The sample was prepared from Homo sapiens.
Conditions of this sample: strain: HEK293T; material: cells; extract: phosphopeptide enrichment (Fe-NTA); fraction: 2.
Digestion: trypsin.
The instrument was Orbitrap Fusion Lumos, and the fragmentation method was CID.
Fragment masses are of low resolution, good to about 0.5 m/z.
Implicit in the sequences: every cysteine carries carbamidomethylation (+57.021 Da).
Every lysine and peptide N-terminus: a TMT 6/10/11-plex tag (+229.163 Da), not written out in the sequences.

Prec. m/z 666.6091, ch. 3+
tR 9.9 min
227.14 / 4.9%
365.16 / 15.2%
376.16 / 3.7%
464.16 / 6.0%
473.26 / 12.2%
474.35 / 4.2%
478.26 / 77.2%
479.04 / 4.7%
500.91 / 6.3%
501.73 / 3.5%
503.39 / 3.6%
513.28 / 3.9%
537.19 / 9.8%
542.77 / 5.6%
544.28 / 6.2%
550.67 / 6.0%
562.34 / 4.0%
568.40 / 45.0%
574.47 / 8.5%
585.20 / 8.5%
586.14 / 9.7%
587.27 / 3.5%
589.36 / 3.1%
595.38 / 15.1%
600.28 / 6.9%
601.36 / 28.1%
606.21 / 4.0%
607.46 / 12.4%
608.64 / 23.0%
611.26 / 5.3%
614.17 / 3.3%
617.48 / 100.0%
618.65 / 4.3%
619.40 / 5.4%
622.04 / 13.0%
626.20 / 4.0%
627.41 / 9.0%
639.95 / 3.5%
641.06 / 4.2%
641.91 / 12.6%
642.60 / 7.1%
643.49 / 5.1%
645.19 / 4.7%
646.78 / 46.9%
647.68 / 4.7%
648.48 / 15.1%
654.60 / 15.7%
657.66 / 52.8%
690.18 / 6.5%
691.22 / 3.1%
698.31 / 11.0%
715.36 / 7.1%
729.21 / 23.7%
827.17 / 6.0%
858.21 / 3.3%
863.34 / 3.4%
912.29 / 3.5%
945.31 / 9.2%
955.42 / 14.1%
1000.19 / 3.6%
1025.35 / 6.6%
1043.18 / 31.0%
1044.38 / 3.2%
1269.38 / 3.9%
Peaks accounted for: 729.21 y6 | 858.21 y7 +E | 955.42 y8 +P | 478.26 y8^2+ | 542.77 y9^2+ +E | 827.17 b5 | 1043.18 b7 +SE | 1269.38 b9 +PE | 912.29 b14^2+ | 945.31 b7-H3PO4 | 1025.35 b7-H2O | 473.26 b7-H3PO4^2+ | 626.20 b9-H2O^2+ | 365.16 y6^2+ or b5-H3PO4^2+ | 586.14 y10^2+ or b9-H3PO4^2+ | 1044.38 b7 iso1
What it could be:
#1 AEDS[Phospho]DSEPEPEDNVR (likely, 80%)
#2 AEDSDS[Phospho]EPEPEDNVR (long shot, 20%)
The site of the modification is ambiguous.
Protein: 5'-3' exoribonuclease 2 (XRN2, Q9H0D6)